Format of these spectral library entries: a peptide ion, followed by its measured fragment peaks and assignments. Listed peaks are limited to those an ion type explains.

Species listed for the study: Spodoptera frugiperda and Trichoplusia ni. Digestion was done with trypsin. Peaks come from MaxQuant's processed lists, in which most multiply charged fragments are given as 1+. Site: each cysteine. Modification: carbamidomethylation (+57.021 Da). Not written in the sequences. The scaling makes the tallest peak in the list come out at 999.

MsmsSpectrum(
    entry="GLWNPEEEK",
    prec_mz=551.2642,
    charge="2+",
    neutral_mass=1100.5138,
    msms=[(129.10,35,"y1-H2O+"),(130.09,15,"y1-NH3+"),(143.12,367,"a2+"),(147.11,42,"y1+"),(159.09,620,"Imm-W"),(171.11,72,"b2+"),(227.10,42,"internal PE"),(258.15,17,"y2-H2O+"),(273.14,16,"internal WN-CO"),(276.16,52,"y2+"),(301.13,128,"internal WN"),(356.15,104,"internal PEE"),(357.19,34,"b3+"),(387.19,74,"y3-H2O+"),(405.20,70,"y3+"),(470.19,18,"internal NPEE"),(471.24,13,"b4+"),(485.19,81,"internal PEEE"),(516.23,13,"y4-H2O+"),(534.24,62,"y4+"),(542.75,35,"parent-NH3++"),(613.28,35,"y5-H2O+"),(631.29,999,"y5+"),(727.32,11,"y6-H2O+"),(728.32,21,"y6-NH3+"),(745.34,441,"y6+"),(914.39,106,"y7-NH3+"),(931.42,418,"y7+")]
)
Estimated confidence: firm

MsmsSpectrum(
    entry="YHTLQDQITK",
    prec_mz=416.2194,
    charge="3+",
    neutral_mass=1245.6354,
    msms=[(129.10,506,"y1-H2O+"),(130.09,250,"y1-NH3+"),(136.08,208,"Imm-Y"),(147.11,477,"y1+"),(230.15,138,"y2-H2O+"),(248.16,630,"y2+"),(301.13,999,"b2+"),(361.24,397,"y3+"),(384.17,287,"b3-H2O+"),(402.18,680,"b3+"),(472.28,388,"y4-NH3+"),(489.30,114,"y4+"),(497.25,208,"b4-H2O+"),(515.26,236,"b4+"),(604.33,355,"y5+"),(758.35,171,"b6+"),(886.41,109,"b7+")]
)
Estimated confidence: firm

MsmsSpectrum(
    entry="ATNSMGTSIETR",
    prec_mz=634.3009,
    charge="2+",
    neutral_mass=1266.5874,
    msms=[(145.10,81,"a2+"),(155.08,24,"b2-H2O+"),(158.09,17,"y1-NH3+"),(173.09,73,"b2+"),(175.12,156,"y1+"),(184.07,11,"internal NS-H2O"),(202.08,50,"internal NS"),(216.10,22,"internal TN"),(259.14,12,"a3+"),(269.12,51,"b3-H2O+"),(276.17,127,"y2+"),(285.12,13,"internal TNS-H2O"),(303.13,11,"internal TNS"),(333.12,14,"internal NSM"),(356.16,63,"b4-H2O+"),(374.17,68,"b4+"),(405.21,56,"y3+"),(487.20,14,"b5-H2O+"),(518.29,16,"y4+"),(605.33,121,"y5+"),(706.37,117,"y6+"),(745.38,87,"y7-H2O+"),(763.40,999,"y7+"),(894.44,420,"y8+"),(981.47,361,"y9+"),(1078.49,51,"y10-NH3+"),(1095.51,257,"y10+")]
)
Estimated confidence: firm

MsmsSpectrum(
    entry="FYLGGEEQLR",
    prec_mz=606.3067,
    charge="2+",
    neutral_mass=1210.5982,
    msms=[(120.08,195,"Imm-F"),(136.08,255,"Imm-Y"),(175.12,37,"y1+"),(249.16,47,"internal YL-CO"),(277.16,12,"internal YL"),(283.14,664,"a2+"),(288.20,11,"y2+"),(311.14,275,"b2+"),(416.26,24,"y3+"),(451.24,12,"y8++"),(545.31,62,"y4+"),(674.35,28,"y5+"),(731.37,149,"y6+"),(771.37,11,"y7-NH3+"),(788.39,999,"y7+"),(901.48,970,"y8+"),(1064.54,112,"y9+")]
)
Estimated confidence: firm